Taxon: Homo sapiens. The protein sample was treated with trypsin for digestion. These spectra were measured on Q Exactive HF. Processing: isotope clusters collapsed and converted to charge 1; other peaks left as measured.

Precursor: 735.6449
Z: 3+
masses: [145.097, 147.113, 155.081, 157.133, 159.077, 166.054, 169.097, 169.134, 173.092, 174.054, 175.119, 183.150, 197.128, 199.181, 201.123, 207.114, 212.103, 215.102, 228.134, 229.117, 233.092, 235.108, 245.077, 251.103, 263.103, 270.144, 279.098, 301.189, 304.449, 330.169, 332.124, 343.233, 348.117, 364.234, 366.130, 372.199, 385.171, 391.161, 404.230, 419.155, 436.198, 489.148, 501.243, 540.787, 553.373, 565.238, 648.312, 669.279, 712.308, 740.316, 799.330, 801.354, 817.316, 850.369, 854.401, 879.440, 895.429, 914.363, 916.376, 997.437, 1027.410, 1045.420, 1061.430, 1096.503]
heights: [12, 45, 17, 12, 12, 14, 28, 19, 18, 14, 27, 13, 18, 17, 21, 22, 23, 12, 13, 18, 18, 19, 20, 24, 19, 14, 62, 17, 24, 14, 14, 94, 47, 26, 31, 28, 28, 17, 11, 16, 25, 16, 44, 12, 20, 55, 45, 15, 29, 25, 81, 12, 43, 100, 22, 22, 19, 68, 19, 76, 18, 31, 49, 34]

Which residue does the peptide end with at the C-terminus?
Residue: arginine (R).

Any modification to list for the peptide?
Yes, specifically oxidation on M18.

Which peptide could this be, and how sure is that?
ATGVDEEDVEVFDSFENM[Oxidation]R
How sure: 0.99

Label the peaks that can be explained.
175.119 y1, 436.198 y3, 565.238 y4, 712.308 y5, 799.330 y6, 914.363 y7, 1061.430 y8, 173.092 b2, 817.316 b8, 916.376 b9, 1045.420 b10, 372.199 y3-CH4SO, 501.243 y4-CH4SO, 391.161 y6-H2O^2, 850.369 y7-CH4SO, 997.437 y8-CH4SO, 1096.503 y9-CH4SO, 155.081 b2-H2O, 212.103 b3-H2O, 1027.410 b10-H2O, 145.097 a2, 489.148 int. DEED

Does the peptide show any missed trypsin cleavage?
Zero missed sites.

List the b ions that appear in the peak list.
b2, b8, b9 and b10.

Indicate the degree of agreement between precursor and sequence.
Compared with the calculated m/z (735.6478), the error amounts to -3.9 ppm.